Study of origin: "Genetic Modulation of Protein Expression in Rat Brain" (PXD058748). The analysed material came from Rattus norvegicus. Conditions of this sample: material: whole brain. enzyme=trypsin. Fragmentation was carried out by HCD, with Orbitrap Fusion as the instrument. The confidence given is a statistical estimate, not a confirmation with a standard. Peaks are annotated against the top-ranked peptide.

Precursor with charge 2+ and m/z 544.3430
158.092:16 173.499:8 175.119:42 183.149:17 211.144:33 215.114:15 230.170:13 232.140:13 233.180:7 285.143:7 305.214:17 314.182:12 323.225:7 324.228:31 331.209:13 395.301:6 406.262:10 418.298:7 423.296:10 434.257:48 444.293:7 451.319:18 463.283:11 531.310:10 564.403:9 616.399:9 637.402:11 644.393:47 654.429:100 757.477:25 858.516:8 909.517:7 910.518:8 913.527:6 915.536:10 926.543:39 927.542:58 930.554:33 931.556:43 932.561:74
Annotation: 158.092 [y1-NH3+], 175.119 [y1+], 183.149 [PL-CO internal], 211.144 [PL internal], 215.114 [y2-NH3+], 232.140 [y2+], 305.214 [intact tag], 314.182 [y3-NH3+], 324.228 [PLI internal], 331.209 [y3+], 406.262 [a1+], 423.296 [PLIV internal], 434.257 [b1+], 444.293 [y4+], 531.310 [b2+], 616.399 [a3+], 637.402 [y6-NH3+], 644.393 [b3+], 654.429 [y6+], 757.477 [b4+]
Candidates, best first:
* (tmtpro)-EPLIVGR [0.60]
* (tmtpro)-EPILVGR [0.40]
Neutral mass: 1086.671 Da